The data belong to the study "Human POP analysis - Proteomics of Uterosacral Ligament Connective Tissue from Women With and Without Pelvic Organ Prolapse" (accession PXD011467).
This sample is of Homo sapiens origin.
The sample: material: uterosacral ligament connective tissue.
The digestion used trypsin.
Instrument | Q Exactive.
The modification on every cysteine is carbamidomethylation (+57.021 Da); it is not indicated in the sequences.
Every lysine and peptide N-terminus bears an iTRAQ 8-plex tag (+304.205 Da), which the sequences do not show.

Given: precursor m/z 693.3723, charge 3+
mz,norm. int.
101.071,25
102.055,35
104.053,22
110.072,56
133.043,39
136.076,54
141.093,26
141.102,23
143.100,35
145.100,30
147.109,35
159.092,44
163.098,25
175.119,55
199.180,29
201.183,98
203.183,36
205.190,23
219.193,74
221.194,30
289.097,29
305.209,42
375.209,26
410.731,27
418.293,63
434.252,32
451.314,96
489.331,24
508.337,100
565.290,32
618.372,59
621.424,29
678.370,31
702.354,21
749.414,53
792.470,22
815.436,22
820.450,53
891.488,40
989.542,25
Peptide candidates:
1. EMLAAACQMFLGK, 0.99
Mods: only the fixed ones
Elemental formula: C77[13C]14H152N22[15N]2O24S3
Calculated monoisotopic mass: 2077.0984 Da
Intensity explained: 39%
Cleavages seen: 9 of 12
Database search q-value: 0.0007
From protein: Flotillin-1 (FLOT1, O75955)
Residues: 79-91
Taxon: Homo sapiens
Order not fixed by the main ion series: C7-F10
Peak annotations: y1 = 451.314; y2 = 508.337; y3 = 621.424; b1 = 434.252; b2 = 565.290; b3 = 678.370; b4 = 749.414; b5 = 820.450; b6 = 891.488; immonium Q = 101.071; immonium E = 102.055; immonium M = 104.053; immonium C(cam) = 133.043; tag ion = 305.209